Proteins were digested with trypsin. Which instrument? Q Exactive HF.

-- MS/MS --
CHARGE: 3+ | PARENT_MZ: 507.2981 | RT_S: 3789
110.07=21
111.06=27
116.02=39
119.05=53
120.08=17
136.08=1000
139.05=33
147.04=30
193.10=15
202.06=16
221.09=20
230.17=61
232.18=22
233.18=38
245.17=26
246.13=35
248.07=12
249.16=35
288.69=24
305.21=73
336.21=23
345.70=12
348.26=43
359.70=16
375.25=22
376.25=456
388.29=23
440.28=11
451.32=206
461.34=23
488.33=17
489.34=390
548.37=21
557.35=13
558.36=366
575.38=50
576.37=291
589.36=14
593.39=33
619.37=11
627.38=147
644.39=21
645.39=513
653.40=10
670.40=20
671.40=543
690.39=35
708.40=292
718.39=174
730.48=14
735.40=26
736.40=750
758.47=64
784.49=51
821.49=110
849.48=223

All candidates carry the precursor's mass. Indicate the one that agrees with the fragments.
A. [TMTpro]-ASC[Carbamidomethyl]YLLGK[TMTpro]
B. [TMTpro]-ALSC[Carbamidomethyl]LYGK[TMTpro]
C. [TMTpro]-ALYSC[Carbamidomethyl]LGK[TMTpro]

B: [TMTpro]-ALSC[Carbamidomethyl]LYGK[TMTpro]. In terms of matched b and y ions, the counts are 2 for A, 9 for B and 3 for C.

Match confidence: near certain
Annotation: 136.08 is imm Y | 193.10 is int. YG-CO | 221.09 is int. YG | 248.07 is int. SC[Carbamidomethyl] | 305.21 is tag ion | 336.21 is y3++ | 348.26 is a1 | 376.25 is b1 | 451.32 is y1 | 461.34 is a2 | 489.34 is b2 | 548.37 is a3 | 558.36 is b3-H2O | 576.37 is b3 | 653.40 is y3-H2O | 671.40 is y3 | 708.40 is a4 | 718.39 is b4-H2O | 736.40 is b4 | 784.49 is y4 | 821.49 is a5 | 849.48 is b5